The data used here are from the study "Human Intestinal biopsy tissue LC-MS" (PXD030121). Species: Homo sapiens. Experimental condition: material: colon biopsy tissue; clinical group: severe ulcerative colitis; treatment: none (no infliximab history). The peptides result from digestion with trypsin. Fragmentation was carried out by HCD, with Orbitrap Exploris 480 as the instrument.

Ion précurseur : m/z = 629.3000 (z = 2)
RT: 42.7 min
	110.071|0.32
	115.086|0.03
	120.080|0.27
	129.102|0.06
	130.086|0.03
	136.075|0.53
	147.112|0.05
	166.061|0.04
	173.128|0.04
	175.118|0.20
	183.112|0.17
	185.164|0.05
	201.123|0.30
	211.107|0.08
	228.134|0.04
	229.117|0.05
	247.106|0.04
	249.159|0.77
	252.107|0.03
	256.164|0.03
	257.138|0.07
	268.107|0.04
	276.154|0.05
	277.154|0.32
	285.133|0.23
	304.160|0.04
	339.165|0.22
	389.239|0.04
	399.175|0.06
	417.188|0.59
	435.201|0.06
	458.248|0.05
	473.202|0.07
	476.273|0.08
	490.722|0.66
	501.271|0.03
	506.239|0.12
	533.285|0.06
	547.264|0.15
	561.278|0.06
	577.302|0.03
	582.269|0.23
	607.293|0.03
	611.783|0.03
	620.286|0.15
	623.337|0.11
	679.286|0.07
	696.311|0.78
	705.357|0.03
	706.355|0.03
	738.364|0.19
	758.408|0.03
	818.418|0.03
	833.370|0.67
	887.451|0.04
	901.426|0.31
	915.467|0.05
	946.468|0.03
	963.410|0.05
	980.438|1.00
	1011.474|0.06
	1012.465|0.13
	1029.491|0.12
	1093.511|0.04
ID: EVQYDFSLEK (99%)
Monoisotopic mass: 1256.5925 Da
Mass error: -5.6 ppm
Backbone bonds with an ion: 8 of 9
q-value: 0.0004
Protein's organism: Homo sapiens
Order not fixed by the main ion series: E1-V2
Assignments: 147.112 -> y1, 276.154 -> y2, 389.239 -> y3, 476.273 -> y4, 623.337 -> y5, 738.364 -> y6, 901.426 -> y7, 1029.491 -> y8, 229.117 -> b2, 129.102 -> y1-H2O, 130.086 -> y1-NH3, 1011.474 -> y8-H2O, 1012.465 -> y8-NH3, 506.239 -> y8-H2O++, 211.107 -> b2-H2O, 339.165 -> b3-H2O, 201.123 -> a2, 120.080 -> F immonium, 136.075 -> Y immonium
Probable co-eluting peptide: YIFHNFMER (2+, m/z 628.80): 175.118 -> y1, 277.154 -> b2, 304.160 -> y2, 435.201 -> y3, 561.278 -> b4, 582.269 -> y4, 696.311 -> y5, 833.370 -> y6, 980.438 -> y7